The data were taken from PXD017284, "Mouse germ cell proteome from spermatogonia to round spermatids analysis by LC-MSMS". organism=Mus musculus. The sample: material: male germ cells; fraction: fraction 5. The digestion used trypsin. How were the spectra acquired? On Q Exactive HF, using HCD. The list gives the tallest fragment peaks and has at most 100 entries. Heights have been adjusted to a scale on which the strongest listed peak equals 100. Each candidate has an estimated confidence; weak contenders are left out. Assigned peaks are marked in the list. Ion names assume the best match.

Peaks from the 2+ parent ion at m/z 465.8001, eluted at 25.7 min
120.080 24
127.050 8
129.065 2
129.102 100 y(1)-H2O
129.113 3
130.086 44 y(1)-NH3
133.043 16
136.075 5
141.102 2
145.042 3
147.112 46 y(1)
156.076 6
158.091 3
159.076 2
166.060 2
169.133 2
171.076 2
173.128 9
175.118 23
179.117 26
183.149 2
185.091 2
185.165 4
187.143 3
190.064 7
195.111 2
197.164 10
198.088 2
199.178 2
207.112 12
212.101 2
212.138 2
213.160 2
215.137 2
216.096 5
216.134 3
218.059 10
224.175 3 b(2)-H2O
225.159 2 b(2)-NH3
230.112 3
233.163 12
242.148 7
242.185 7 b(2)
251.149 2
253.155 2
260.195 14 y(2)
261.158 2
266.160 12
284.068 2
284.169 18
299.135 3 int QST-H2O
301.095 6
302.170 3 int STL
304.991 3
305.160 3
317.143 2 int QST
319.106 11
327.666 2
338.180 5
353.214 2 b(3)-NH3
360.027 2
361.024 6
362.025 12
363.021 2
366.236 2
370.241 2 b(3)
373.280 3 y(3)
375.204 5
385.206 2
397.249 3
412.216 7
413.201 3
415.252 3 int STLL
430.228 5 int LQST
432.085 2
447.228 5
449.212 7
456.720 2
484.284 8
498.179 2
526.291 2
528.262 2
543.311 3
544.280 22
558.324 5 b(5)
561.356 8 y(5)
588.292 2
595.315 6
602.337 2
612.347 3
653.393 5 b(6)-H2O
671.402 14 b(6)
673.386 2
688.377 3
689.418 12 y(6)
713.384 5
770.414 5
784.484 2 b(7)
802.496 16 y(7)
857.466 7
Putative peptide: KLQSTLLK
Conf.: very high
Other candidates: none
Modified residues: none | Chemical formula: C42H79N11O12 | Explained intensity: 41% | Bonds covered: 6 of 7 | Species: Mus musculus | Neutral mass: 929.586 Da | Stretches of unproven order: S4-T5